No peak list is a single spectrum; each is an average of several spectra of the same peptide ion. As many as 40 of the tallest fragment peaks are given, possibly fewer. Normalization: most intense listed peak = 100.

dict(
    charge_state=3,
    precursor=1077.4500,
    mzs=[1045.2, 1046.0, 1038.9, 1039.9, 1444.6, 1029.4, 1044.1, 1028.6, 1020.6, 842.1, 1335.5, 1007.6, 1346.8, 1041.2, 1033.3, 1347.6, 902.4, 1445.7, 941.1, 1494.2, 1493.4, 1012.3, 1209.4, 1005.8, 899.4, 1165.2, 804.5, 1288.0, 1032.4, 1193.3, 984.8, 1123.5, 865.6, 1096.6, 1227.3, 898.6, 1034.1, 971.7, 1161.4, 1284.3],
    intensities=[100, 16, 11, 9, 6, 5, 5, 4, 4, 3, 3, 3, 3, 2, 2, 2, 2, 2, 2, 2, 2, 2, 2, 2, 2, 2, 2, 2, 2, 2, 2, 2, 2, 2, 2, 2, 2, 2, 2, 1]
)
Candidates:
1. (+42.01)-AS(+79.97)MDHNAQDELVDYEDDENILDSKDVK (prob. 85%)
Molecular formula: C130H201N34O58PS; Theoretical neutral mass: 3229.3282 Da; Explained intensity: 49%; Bonds covered: 2 of 26; Order taken from the database: A1-D4, H5-D13, Y14-K27
Fragment assignments: 842.1 [y14²⁺]; 902.4 [y23³⁺]; 1045.2 [prec-H3PO4³⁺]; 1335.5 [b12-H3PO4]

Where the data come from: The sample originates from Plasmodium falciparum. Fragmentation by CID. Fragment tolerance: 0.5 m/z.